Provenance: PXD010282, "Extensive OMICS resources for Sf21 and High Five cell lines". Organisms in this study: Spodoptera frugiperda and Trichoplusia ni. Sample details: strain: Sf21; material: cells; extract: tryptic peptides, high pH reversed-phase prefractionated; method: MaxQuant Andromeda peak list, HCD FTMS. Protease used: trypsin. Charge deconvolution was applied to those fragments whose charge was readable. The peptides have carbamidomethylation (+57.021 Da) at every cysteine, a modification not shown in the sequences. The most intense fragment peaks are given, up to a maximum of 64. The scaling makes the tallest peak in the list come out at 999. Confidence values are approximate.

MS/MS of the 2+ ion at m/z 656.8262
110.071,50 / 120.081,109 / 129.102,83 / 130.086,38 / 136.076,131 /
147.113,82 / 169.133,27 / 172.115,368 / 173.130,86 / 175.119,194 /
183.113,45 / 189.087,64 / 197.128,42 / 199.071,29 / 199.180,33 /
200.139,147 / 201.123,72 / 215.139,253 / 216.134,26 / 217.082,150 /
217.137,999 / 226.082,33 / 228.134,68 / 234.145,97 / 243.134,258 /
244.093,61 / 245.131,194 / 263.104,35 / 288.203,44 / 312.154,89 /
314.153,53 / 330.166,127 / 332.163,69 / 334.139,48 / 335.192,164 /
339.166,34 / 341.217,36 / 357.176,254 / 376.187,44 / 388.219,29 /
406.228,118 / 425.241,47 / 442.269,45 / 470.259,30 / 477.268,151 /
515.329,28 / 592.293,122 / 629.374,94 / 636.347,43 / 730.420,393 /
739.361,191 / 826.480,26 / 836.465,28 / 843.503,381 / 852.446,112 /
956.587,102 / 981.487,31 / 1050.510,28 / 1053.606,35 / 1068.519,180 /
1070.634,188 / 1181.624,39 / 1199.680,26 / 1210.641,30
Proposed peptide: MLSELFDAATSK
Confidence: 99%
Runners-up: none
PTMs: none | Formula: C57H93N13O20S | Monoisotopic mass: 1311.6381 Da | Intensity explained: 44% | Backbone bonds with an ion: 10 of 11 | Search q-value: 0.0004 | Measured neutral mass: 1311.638 Da
Peak assignments: y1 (147.113), y2 (234.145), y3 (335.192), y4 (406.228), y5 (477.268), y6 (592.293), y7 (739.361), y8 (852.446), y9 (981.487), y10 (1068.519), b2 (245.131), b3 (332.163), y1-H2O (129.102), y1-NH3 (130.086), y2-H2O (216.134), y4-H2O (388.219), y10-H2O (1050.510), b3-H2O (314.153), a2 (217.137), internal LSE-H2O (312.154), internal LSE (330.166), internal FDA (334.139), internal LFD (376.187), imm. F (120.081)